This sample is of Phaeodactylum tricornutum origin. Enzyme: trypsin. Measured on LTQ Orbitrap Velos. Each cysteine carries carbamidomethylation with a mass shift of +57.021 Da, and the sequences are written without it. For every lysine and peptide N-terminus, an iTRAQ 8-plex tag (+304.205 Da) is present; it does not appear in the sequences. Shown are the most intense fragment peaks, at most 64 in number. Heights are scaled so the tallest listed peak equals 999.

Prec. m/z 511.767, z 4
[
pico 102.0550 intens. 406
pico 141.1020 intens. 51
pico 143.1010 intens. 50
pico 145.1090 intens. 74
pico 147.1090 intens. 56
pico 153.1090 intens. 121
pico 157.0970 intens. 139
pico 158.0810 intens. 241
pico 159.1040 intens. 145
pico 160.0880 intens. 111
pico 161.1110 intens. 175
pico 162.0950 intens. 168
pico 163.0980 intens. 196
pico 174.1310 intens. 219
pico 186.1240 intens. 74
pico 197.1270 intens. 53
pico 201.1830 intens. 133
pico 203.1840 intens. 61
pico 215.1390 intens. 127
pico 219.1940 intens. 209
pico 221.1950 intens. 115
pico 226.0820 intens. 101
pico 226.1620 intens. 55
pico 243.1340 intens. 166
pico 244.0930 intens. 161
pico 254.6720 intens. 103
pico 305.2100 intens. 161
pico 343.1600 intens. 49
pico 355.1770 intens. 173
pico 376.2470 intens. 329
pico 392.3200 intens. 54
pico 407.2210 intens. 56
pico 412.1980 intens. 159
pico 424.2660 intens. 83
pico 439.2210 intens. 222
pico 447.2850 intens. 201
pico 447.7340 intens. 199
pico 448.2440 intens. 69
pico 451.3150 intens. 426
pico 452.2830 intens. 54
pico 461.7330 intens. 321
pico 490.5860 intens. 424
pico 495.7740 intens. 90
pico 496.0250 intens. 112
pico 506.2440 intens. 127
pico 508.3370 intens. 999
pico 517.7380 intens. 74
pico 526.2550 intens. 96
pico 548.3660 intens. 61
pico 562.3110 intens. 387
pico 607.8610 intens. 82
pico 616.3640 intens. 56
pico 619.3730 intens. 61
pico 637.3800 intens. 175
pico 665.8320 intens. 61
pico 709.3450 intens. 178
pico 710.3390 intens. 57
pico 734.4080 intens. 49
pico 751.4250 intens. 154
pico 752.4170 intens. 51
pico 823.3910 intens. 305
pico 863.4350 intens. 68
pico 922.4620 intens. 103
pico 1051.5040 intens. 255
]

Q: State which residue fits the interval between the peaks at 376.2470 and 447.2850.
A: Observed 71.0380, residue mass 71.0371, matched to alanine (A).

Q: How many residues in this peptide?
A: The peptide is 13 residues long.

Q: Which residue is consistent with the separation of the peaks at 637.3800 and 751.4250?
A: The match is asparagine (N): gap 114.0450, residue mass 114.0429.

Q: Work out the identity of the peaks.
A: 451.3150 = y1 +K | 226.1620 = y1++ | 508.3370 = y2 +G | 254.6720 = y2++ | 637.3800 = y3 +E | 751.4250 = y4 +N | 376.2470 = b1 +A | 447.2850 = b2 +A | 562.3110 = b3 +D | 709.3450 = b4 +M(ox) | 823.3910 = b5 +N | 922.4620 = b6 +V | 1051.5040 = b7 +E | 619.3730 = y3-H2O | 863.4350 = y5-NH3 | 343.1600 = int. NVE | 102.0550 = imm. E | 305.2100 = tag ion

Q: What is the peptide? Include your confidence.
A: AADM(ox)NVELENEGK
Match probability: 0.99

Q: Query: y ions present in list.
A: y1, y2, y3 and y4.

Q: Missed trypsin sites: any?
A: Missed sites: 0.